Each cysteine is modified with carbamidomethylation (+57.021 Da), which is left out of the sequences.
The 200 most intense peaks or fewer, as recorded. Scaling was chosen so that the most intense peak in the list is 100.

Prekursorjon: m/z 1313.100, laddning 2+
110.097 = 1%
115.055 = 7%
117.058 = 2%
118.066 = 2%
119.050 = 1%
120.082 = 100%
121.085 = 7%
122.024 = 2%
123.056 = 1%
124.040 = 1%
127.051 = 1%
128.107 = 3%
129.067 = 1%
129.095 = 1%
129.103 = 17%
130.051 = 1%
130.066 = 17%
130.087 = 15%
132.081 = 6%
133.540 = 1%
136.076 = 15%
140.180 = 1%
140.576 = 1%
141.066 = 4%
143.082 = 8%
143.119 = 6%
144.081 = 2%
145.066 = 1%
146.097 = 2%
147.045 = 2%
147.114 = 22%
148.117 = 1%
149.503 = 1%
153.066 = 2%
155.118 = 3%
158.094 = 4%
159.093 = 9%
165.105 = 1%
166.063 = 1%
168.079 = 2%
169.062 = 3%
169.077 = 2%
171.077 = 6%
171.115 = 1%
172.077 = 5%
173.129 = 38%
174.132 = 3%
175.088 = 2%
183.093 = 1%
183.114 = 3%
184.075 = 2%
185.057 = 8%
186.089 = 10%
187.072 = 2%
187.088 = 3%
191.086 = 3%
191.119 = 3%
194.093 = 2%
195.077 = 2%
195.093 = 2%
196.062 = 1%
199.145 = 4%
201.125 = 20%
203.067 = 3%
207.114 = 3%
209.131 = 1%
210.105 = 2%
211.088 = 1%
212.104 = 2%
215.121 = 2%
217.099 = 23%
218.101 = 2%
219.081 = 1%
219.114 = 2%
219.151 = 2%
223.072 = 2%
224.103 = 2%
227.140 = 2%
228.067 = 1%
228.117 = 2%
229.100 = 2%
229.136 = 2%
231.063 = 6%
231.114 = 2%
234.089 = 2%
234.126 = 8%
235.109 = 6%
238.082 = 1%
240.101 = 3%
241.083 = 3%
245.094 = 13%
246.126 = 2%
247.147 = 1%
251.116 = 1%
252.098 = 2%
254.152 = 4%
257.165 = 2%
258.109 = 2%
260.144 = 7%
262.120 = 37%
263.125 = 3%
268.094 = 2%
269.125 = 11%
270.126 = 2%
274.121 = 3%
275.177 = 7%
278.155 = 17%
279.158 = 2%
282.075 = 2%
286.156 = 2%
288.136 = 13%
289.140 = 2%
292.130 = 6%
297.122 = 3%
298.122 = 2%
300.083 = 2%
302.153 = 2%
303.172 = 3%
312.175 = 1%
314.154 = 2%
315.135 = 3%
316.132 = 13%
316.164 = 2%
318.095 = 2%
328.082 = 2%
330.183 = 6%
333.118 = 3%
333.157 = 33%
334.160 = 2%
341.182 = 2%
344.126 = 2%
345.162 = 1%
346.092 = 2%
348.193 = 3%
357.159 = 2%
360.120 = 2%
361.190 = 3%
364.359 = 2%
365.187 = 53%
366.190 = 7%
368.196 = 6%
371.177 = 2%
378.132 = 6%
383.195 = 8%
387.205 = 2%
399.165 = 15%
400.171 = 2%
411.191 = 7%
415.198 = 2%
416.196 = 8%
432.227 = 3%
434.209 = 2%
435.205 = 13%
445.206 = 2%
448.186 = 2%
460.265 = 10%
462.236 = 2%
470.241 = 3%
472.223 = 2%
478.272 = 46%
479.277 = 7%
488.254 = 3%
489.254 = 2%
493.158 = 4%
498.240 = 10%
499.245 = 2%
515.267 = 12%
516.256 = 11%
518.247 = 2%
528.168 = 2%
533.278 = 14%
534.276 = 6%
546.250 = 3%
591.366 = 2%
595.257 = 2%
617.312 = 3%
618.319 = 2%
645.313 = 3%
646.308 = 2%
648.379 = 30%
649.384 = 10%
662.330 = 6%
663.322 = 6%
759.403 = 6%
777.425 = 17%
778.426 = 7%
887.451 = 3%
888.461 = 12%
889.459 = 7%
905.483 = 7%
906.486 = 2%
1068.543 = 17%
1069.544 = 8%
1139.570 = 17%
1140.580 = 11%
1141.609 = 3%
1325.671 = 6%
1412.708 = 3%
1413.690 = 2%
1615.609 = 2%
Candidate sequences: {"TVFNAFDDDSTSWAYQEGILSMK": "very strong"}
Explained intensity: 67%
Taxon: Homo sapiens
Measured neutral mass: 2624.185 Da
Order not shown by the fragments: T1-V2, F6-T11
Marked peaks: immonium F at 120.082, immonium F isotope at 121.085, y1-H2O at 129.103, y1-NH3 at 130.087, immonium Y at 136.076, int(GI-CO) at 143.119, y1 at 147.114, y1 isotope at 148.117, int(NA-CO) at 158.094, immonium W at 159.093, int(EG-H2O) at 169.062, int(GI) at 171.115, a2 at 173.129, a2 isotope at 174.132, b2-H2O at 183.114, int(DS-H2O) at 185.057, int(NA) at 186.089, int(EG) at 187.072, int(SM-CO) at 191.086, int(AF-CO) at 191.119, b2 at 201.125, int(DS) at 203.067, int(AY-CO) at 207.114, int(SM) at 219.081, int(AF) at 219.114, int(VF-CO) at 219.151, int(DD) at 231.063, int(FN-CO) at 234.126, int(AY) at 235.109, int(QE-H2O) at 240.101, int(SW-CO) at 246.126, int(VF) at 247.147, int(QE) at 258.109, y2-H2O at 260.144, int(FN) at 262.120, int(FN) isotope at 263.125, int(SW) at 274.121, y2 at 278.155, y2 isotope at 279.158, int(YQ) at 292.130, int(DDS-H2O) at 300.083, int(DDS) at 318.095, b3-H2O at 330.183, int(FNA) at 333.157, int(FNA) isotope at 334.160, int(DDD) at 346.092, b3 at 348.193, int(VFN) at 361.190, y3 at 365.187, y3 isotope at 366.190, int(FDD) at 378.132, int(VFNA) at 432.227, b4-NH3 at 445.206, int(NAFD) at 448.186, y4-H2O at 460.265, b4 at 462.236, y4 at 478.272, y4 isotope at 479.277, int(FDDD) at 493.158, b5-H2O at 515.267, b5-NH3 at 516.256, b5 at 533.278, y5 at 591.366, y6 at 648.379, y6 isotope at 649.384, b6-H2O at 662.330, b6-NH3 at 663.322, y7-H2O at 759.403, y7 at 777.425, y7 isotope at 778.426, y8-NH3 at 888.461, y8-NH3 isotope at 889.459, y8 at 905.483, y8 isotope at 906.486, y9 at 1068.543, y9 isotope at 1069.544, y10 at 1139.570, y10 isotope at 1140.580, y11 at 1325.671, y12 at 1412.708

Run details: Organism: Homo sapiens. For these spectra the fragmentation method was HCD.